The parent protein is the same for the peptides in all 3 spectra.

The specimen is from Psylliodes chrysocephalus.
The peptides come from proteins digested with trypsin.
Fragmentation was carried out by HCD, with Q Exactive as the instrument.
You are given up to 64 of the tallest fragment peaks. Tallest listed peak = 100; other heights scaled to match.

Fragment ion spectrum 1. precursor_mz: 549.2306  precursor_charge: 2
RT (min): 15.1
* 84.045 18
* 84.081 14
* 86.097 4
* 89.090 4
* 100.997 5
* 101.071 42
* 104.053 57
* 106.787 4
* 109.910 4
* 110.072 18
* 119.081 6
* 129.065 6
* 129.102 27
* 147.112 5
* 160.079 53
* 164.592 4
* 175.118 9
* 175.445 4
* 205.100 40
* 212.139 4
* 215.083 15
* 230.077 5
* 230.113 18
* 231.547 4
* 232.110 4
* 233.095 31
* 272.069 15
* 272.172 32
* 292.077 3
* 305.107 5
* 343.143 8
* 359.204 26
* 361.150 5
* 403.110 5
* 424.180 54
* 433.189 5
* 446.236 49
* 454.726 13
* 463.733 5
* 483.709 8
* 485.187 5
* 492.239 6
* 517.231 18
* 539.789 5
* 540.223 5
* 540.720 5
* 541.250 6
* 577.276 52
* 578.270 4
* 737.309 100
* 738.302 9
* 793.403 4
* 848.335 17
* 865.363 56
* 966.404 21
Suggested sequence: MTQC(cam)MSSPR
Match confidence: very strong, 99%
Identified fragments: y1 (175.118) | y2 (272.172) | y3 (359.204) | y4 (446.236) | y5 (577.276) | y6 (737.309) | y7 (865.363) | y7²⁺ (433.189) | y8 (966.404) | y8²⁺ (483.709) | b2 (233.095) | b3 (361.150) | y7-NH3 (848.335) | y7-H2O²⁺ (424.180) | b2-H2O (215.083) | b3-H2O (343.143) | a2 (205.100) | precursor-H2O²⁺ (540.223) | precursor-NH3²⁺ (540.720) | int(TQ) (230.113) | int(C(cam)M) (292.077) | Q-NH3 immonium (84.045) | Q immonium (101.071) | M immonium (104.053)

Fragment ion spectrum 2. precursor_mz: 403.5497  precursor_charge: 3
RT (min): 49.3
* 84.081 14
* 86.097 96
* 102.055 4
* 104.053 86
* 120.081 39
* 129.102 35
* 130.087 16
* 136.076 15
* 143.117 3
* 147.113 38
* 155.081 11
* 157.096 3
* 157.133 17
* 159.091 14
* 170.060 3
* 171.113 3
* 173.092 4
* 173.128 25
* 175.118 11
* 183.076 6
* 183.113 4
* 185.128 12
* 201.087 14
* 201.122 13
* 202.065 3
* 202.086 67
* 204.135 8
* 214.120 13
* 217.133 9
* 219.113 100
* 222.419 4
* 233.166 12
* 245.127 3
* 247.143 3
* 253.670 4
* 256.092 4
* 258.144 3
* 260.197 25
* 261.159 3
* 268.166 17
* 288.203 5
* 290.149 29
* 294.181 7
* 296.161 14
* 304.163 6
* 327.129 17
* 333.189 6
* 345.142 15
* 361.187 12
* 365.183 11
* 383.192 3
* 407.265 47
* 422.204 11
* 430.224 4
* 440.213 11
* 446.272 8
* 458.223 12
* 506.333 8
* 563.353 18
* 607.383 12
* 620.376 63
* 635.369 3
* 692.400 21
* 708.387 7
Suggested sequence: EAISGMGGVFLK
Match confidence: very strong, 99%
Identified fragments: y1 (147.113) | y2 (260.197) | y3 (407.265) | y3²⁺ (204.135) | y4 (506.333) | y4²⁺ (253.670) | y5 (563.353) | y6 (620.376) | b2 (201.087) | b5 (458.223) | y1-H2O (129.102) | y1-NH3 (130.087) | b2-H2O (183.076) | b3-H2O (296.161) | b4-H2O (383.192) | b5-H2O (440.213) | a1 (102.055) | a2 (173.092) | int(GV) (157.096) | int(AI-CO) (157.133) | int(IS-CO) (173.128) | int(IS-H2O) (183.113) | int(AI) (185.128) | int(IS) (201.122) | int(GGV) (214.120) | int(FL-CO) (233.166) | int(VF) (247.143) | int(ISG) (258.144) | int(FL) (261.159) | int(GVF) (304.163) | int(GGVF) (361.187) | K-NH3 immonium (84.081) | L/I immonium (86.097) | M immonium (104.053) | F immonium (120.081)

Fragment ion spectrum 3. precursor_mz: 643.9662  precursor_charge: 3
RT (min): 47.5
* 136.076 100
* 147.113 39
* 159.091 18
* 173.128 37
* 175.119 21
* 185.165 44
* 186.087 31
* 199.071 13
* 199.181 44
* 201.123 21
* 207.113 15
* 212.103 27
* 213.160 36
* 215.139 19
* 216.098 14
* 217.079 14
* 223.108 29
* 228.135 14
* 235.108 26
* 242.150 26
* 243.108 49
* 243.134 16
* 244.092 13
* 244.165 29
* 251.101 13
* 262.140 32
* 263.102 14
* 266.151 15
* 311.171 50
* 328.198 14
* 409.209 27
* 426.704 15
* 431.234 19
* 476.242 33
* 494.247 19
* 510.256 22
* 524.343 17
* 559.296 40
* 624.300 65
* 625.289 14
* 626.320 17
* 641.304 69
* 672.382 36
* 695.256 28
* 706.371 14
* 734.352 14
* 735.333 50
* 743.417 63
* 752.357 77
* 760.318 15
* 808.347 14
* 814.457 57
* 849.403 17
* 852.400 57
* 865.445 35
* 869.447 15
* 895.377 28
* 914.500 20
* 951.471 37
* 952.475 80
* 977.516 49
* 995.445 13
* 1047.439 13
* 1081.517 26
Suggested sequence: ANGLSYDGAESLQNTFDK
Match confidence: very strong, 99%
Identified fragments: y1 (147.113) | y2 (262.140) | y3 (409.209) | y4 (510.256) | y5 (624.300) | y6 (752.357) | y7 (865.445) | y8 (952.475) | y9 (1081.517) | b2 (186.087) | b3 (243.108) | y6-H2O (734.352) | y6-NH3 (735.333) | b11-H2O (1047.439) | int(DGA) (244.092) | Y immonium (136.076)
Apparently also in the isolation window: HIENFPNVYAALQQQR/3 at m/z 643.33, with y1 (175.119) | y3 (431.234) | y4 (559.296) | b5 (641.304) | y5 (672.382) | y6 (743.417) | y7 (814.457) | b7 (852.400) | b8 (951.471) | y8 (977.516)

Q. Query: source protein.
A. Uncharacterized protein (PSYICH_LOCUS6820, A0A9P0GC37).

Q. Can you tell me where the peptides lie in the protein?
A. EAISGMGGVFLK (33-44), ANGLSYDGAESLQNTFDK (56-73), MTQCMSSPR (74-82).

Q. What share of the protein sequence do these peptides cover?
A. Sequence coverage is 17% (39 of 229 residues).